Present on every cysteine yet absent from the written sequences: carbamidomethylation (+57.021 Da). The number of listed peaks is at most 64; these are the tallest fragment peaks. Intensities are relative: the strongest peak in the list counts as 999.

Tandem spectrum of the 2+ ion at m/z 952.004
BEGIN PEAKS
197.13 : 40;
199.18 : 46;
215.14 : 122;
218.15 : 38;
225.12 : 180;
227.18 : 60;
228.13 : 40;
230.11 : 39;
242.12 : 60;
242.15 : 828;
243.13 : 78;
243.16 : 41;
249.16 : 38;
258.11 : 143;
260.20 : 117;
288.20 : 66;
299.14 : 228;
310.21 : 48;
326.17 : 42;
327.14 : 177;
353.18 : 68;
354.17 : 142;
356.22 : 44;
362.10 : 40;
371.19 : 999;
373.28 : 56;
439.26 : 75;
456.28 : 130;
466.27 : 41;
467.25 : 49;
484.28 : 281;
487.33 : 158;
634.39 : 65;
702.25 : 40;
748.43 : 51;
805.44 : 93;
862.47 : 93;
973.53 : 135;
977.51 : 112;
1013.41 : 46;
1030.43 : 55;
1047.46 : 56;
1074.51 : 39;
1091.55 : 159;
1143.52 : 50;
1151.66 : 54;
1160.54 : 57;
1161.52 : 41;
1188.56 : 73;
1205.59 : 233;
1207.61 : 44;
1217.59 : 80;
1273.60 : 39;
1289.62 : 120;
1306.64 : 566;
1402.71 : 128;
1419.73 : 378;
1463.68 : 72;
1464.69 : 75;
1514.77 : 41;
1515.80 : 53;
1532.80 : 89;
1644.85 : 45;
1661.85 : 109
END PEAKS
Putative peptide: LQEILTNNDNNFNLLK (high)
Mods: none; Calculated monoisotopic mass: 1901.9847 Da; Share of listed intensity explained: 76%; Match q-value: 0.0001; Residues whose order the peaks leave open: L1-Q2, L15-K16
Fragment annotation: 260.20 y2; 373.28 y3; 487.33 y4; 634.39 y5; 748.43 y6; 862.47 y7; 977.51 y8; 1091.55 y9; 1205.59 y10; 1306.64 y11; 1419.73 y12; 1532.80 y13; 1661.85 y14; 242.15 b2; 371.19 b3; 484.28 b4; 1074.51 y9-NH3; 1188.56 y10-NH3; 1289.62 y11-NH3; 1402.71 y12-NH3; 1515.80 y13-NH3; 225.12 b2-NH3; 353.18 b3-H2O; 354.17 b3-NH3; 466.27 b4-H2O; 467.25 b4-NH3; 456.28 a4; 197.13 internal-LT-H2O; 199.18 internal-IL-CO; 215.14 internal-LT; 227.18 internal-IL; 228.13 internal-NL; 230.11 internal-QE-CO; 243.13 internal-EI; 258.11 internal-QE; 356.22 internal-EIL

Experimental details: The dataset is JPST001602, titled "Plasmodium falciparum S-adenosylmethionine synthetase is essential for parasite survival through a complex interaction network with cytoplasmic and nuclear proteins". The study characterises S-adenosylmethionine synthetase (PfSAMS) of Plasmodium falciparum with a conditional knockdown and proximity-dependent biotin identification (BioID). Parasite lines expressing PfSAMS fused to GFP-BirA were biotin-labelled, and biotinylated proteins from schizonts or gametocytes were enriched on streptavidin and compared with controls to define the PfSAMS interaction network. Experimental condition: organism: Plasmodium falciparum; strain: NF54; extract: streptavidin pull-down of biotinylated proteins; method: nanoLC-MS/MS Orbitrap Exploris 480 DDA positive mode. Proteins were subjected to digestion with trypsin. Spectra were acquired by HCD fragmentation.